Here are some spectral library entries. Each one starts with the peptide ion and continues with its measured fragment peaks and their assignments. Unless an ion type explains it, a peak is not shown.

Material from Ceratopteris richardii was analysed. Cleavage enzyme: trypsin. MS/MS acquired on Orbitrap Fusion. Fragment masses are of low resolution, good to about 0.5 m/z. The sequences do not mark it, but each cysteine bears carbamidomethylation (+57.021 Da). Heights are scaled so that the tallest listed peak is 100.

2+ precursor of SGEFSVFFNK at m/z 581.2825
274.06 / 12 [b3]; 408.24 / 36 [y3]; 421.12 / 29 [b4]
507.99 / 11 [b5]; 509.21 / 19 [y8^2]; 555.09 / 79 [y4]
556.20 / 35 [y4 13C]; 571.91 / 100 [precursor-18^2]; 589.00 / 14 [b6-18]
607.03 / 30 [b6]; 654.16 / 43 [y5]; 655.11 / 15 [y5 13C]
736.14 / 14 [b7-18]; 741.19 / 70 [y6]; 742.23 / 26 [y6 13C]
883.29 / 11 [b8-18]; 888.26 / 75 [y7]; 889.36 / 28 [y7 13C]
1015.34 / 11 [b9]; 1017.31 / 13 [y8]
Estimated probability: 99%